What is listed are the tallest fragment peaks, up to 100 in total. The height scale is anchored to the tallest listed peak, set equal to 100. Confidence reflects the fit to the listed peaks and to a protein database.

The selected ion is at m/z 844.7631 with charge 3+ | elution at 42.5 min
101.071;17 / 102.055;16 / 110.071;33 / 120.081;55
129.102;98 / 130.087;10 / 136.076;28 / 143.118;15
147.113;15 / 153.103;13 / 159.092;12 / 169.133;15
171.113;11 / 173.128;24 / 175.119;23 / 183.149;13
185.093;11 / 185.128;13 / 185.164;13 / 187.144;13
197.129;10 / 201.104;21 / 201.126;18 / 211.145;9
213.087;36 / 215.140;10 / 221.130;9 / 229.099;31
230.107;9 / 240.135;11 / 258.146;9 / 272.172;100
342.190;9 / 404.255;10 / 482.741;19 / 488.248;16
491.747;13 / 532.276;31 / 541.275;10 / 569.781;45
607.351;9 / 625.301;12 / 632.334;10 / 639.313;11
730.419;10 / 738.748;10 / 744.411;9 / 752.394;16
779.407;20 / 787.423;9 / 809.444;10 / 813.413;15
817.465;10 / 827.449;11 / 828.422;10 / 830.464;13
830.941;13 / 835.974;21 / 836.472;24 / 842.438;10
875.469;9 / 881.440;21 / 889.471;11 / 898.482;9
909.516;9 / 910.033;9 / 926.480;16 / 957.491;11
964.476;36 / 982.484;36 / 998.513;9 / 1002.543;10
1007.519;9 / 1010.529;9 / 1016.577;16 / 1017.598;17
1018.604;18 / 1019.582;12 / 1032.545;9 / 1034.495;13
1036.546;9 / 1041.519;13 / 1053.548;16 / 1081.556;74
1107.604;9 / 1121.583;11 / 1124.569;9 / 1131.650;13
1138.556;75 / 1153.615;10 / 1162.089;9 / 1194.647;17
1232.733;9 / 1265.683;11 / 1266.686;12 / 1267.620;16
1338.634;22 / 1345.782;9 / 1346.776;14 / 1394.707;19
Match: (pyro)-QRLEELETVIAEPDFFNDQKK (99%)
Mods: cyclisation to pyroglutamate on the N-terminus | Calculated monoisotopic mass: 2531.2544 Da | Explained intensity: 43% | Backbone bonds with an ion: 13 of 20 | From protein: Peptide chain release factor 1 (prfA, B2UL99) | Protein's organism: Akkermansia muciniphila | Neutral mass: 2531.267 Da
Ion assignments: 101.071 Imm-Q, 102.055 Imm-E, 120.081 Imm-F, 129.102 y1-H2O, 130.087 y1-NH3, 147.113 y1, 482.741 b8-H2O^2, 491.747 b8^2, 532.276 b9-H2O^2, 541.275 b9^2, 569.781 y9^2, 625.301 y10-H2O^2, 632.334 y5, 639.313 b5, 752.394 b6, 779.407 y6, 881.440 b7, 926.480 y7, 964.476 b8-H2O, 982.484 b8, 1041.519 y8, 1081.556 b9, 1124.569 y19-NH3^2, 1138.556 y9, 1194.647 b10, 1265.683 b11, 1266.686 b11 M+1, 1267.620 y10, 1338.634 y11, 1394.707 b12

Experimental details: Species sampled: Akkermansia muciniphila ATCC BAA-835. Sample conditions: strain: MucT (ATCC BAA-835); material: cells; medium: basal medium; treatment: vehicle control; time: 21 h. Protease for the digest: trypsin. The fragmentation method was HCD, and the measurements were made on Orbitrap Exploris 480.